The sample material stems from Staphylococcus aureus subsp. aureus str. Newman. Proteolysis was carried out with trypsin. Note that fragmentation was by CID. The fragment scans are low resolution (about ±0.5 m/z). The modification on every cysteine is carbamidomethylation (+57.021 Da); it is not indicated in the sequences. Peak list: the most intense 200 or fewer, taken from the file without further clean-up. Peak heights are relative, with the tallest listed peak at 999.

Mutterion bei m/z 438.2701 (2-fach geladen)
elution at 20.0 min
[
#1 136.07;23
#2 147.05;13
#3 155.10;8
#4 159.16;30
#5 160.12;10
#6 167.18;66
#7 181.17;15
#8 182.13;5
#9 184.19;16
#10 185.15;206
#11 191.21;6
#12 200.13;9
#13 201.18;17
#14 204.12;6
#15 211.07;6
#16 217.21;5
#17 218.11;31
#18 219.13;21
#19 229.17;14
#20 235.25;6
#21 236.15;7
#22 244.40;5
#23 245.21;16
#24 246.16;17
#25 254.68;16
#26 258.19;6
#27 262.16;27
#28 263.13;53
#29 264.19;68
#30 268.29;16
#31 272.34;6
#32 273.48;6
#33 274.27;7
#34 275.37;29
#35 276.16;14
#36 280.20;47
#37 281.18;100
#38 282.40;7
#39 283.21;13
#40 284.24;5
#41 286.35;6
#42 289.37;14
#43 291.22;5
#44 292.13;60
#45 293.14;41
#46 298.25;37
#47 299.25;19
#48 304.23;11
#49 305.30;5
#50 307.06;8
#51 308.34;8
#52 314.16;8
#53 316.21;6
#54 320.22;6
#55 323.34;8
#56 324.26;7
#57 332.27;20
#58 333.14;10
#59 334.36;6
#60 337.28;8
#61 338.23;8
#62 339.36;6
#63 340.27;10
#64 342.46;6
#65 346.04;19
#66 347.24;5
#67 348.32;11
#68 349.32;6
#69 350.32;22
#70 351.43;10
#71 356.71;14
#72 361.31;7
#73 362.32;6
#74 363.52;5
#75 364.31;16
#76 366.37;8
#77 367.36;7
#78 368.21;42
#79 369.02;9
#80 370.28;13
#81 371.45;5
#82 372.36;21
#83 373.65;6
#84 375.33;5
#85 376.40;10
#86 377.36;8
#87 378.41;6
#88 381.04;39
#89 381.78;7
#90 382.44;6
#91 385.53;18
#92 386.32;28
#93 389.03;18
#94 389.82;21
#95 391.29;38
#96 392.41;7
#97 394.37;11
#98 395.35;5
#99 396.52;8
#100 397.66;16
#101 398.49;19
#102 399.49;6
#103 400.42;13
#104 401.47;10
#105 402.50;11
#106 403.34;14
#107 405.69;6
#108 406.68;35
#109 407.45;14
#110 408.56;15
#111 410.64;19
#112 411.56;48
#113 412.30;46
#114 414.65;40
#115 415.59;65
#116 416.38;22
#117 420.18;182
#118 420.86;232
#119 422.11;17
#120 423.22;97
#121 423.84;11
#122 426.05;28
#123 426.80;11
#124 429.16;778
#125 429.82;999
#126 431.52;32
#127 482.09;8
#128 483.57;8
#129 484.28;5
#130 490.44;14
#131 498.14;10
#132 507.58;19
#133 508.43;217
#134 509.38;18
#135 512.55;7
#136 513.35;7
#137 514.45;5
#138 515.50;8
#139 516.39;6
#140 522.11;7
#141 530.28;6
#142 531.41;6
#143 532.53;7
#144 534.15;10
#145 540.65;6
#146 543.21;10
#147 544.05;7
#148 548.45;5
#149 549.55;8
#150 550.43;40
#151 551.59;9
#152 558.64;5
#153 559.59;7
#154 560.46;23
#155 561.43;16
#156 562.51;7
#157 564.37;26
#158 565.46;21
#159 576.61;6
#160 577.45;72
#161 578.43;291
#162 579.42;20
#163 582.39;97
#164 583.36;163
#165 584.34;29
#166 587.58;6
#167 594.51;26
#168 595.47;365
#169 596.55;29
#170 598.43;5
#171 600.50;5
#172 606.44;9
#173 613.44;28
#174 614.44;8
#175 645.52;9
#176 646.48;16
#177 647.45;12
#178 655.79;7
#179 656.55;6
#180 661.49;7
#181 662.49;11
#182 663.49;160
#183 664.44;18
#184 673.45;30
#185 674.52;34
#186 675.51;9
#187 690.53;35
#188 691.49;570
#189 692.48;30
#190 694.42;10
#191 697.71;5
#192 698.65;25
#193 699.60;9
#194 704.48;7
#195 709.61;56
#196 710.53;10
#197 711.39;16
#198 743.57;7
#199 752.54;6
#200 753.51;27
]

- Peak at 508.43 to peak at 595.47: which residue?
  The distance between the peaks is 87.04, which fits the residue mass of serine (S), 87.03.

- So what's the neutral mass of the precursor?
  Neutral mass = 2 × (m/z − 1.00728) = 874.526 Da.

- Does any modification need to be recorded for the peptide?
  Yes, it bears a heavy SILAC label on R2 and a heavy SILAC label on R7.

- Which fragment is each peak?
  185.15: y1 +R[+10.0083]
298.25: y2 +I
508.43: y4 +PL
595.47: y5 +S
281.18: b2 +NR[+10.0083]
368.21: b3 +S
578.43: b5 +PL
691.49: b6 +I
167.18: y1-H2O
577.45: y5-H2O
263.13: b2-H2O
264.19: b2-NH3
350.32: b3-H2O
560.46: b5-H2O
673.45: b6-H2O
674.52: b6-NH3
550.43: a5
663.49: a6
429.16: precursor-H2O++
369.02: b3 isotope
509.38: y4 isotope
579.42: b5 isotope
596.55: y5 isotope
675.51: b6-NH3 isotope
692.48: b6 isotope

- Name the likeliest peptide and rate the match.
  NR[+10.0083]SPLIR[+10.0083] (0.99)

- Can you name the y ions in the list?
  y1, y2, y4 and y5.